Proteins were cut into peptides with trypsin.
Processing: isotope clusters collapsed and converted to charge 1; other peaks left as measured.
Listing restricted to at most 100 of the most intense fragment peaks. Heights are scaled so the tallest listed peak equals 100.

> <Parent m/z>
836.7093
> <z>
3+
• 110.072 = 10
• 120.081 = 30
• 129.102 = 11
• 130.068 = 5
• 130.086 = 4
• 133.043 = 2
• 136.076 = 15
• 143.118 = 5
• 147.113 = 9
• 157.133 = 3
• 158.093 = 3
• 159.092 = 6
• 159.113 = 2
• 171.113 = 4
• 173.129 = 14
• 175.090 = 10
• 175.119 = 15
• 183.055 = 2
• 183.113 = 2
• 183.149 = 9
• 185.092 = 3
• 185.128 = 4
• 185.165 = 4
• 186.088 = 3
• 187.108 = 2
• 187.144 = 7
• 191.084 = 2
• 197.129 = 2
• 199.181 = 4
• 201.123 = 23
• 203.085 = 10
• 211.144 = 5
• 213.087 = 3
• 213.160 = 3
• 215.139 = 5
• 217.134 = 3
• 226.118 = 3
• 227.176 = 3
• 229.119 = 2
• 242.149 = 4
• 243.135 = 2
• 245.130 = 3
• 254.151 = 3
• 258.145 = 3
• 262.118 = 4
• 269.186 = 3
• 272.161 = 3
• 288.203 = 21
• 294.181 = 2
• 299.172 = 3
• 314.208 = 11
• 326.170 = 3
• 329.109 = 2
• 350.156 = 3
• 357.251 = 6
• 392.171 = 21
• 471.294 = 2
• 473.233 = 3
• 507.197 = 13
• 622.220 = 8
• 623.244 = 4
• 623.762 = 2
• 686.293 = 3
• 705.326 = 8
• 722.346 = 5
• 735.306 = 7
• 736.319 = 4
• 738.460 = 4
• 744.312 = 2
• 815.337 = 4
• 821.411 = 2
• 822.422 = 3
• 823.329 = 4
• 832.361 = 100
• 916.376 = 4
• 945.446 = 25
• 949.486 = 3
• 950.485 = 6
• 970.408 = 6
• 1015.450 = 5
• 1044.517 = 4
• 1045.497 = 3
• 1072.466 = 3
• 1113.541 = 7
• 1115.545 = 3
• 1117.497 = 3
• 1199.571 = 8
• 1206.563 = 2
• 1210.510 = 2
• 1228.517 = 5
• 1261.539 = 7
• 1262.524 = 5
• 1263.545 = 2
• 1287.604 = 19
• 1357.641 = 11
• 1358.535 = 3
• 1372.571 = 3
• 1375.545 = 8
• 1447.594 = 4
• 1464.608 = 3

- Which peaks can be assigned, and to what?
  {"y1": 175.119, "y3": 392.171, "y4": 507.197, "y5": 622.220, "y6": 735.306, "y7": 832.361, "y8": 945.446, "y8 2+": 473.233, "y9": 1044.517, "y10": 1115.545, "b2": 203.085, "b3": 350.156, "b7": 916.376, "b8": 1015.450, "b9": 1072.466, "b11 2+": 623.762, "b13": 1464.608, "y1-NH3": 158.093, "y7-NH3": 815.337, "b11-H2O": 1228.517, "b12-H2O": 1375.545, "b13-NH3": 1447.594, "a2": 175.090, "internal-AV-CO": 143.118, "internal-AV": 171.113, "internal-LP-CO": 183.149, "internal-VL-CO": 185.165, "internal-LD-CO": 201.123, "internal-LP": 211.144, "internal-VL": 213.160, "internal-LD": 229.119, "internal-FN": 262.118, "internal-PLD": 326.170, "imm H": 110.072, "imm F": 120.081, "imm C(cam)": 133.043, "imm W": 159.092}

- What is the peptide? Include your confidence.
    MAFNWEHVGSSM(+15.99)AVLPLDDC(+57.02)GR 99%